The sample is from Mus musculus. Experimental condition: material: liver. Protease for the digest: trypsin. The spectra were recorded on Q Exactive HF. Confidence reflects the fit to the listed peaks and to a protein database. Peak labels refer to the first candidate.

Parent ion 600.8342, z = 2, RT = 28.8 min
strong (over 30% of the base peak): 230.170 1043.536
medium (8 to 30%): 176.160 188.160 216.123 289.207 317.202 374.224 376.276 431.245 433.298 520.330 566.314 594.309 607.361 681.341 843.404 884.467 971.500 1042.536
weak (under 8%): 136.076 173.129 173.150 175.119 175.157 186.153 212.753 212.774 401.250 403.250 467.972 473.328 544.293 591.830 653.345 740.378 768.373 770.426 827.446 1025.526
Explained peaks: [(376.276, "y1 +K(+229.16)"), (433.298, "y2 +G"), (520.330, "y3 +S"), (607.361, "y4 +S"), (770.426, "y5 +Y"), (827.446, "y6 +G"), (884.467, "y7 +G"), (317.202, "b1 +(+229.16)-S"), (374.224, "b2 +G"), (431.245, "b3 +G"), (594.309, "b4 +Y"), (681.341, "b5 +S"), (768.373, "b6 +S"), (289.207, "a1"), (403.250, "a3"), (566.314, "a4"), (653.345, "a5"), (740.378, "a6"), (591.830, "prec-18^2"), (136.076, "imm. Y"), (230.170, "intact tag")]
Leading candidate: (+229.16)-SGGYSSGK(+229.16) [secure, 99%]
Mods: a TMT 6/10/11-plex tag on the N-terminus and a TMT 6/10/11-plex tag on K8; Calculated monoisotopic mass: 1199.6552 Da; Matched intensity: 64%; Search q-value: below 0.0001; Neutral mass: 1199.654 Da